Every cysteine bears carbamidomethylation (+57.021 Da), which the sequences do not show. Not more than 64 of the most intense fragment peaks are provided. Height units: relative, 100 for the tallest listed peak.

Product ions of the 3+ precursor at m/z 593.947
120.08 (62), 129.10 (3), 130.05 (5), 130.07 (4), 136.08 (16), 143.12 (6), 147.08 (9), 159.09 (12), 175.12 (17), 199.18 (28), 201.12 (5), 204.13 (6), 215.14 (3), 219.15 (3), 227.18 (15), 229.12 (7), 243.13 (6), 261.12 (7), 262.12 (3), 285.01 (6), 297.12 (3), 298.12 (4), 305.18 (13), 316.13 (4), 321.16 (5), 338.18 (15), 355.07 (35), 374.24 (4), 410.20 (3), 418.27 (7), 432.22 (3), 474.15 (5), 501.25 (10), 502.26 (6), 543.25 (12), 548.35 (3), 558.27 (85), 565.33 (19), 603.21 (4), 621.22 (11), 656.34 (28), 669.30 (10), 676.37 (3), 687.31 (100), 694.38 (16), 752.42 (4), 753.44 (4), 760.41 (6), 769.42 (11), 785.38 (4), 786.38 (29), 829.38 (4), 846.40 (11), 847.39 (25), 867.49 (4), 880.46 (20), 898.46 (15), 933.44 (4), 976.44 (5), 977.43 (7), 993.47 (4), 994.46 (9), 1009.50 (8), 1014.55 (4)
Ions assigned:
y1	175.12
y2	338.18
y3	501.25
y4	558.27
y5	687.31
y6	786.38
y7	933.44
b2	227.18
b3	374.24
b7	847.39
b8	994.46
y2-NH3	321.16
y5-H2O	669.30
b7-H2O	829.38
b8-H2O	976.44
b8-NH3	977.43
a2	199.18
internal VE-CO	201.12
internal VE	229.12
internal N[+0.9840]END	474.15
F immonium	120.08
Y immonium	136.08
Best candidate: LIFN[+0.9840]ENDFVEGYYR
Chance of being right: 0.50
Alternatives: LIFNEN[+0.9840]DFVEGYYR (0.45)
Localization is not certain.
Source protein: Chondroitin sulfate N-acetylgalactosaminyltransferase 2 (CSGALNACT2, Q8N6G5)
Taxon: Homo sapiens
Measured neutral mass: 1778.819 Da

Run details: Sample organism: Homo sapiens. Protein cleavage by trypsin. Fragmentation = HCD.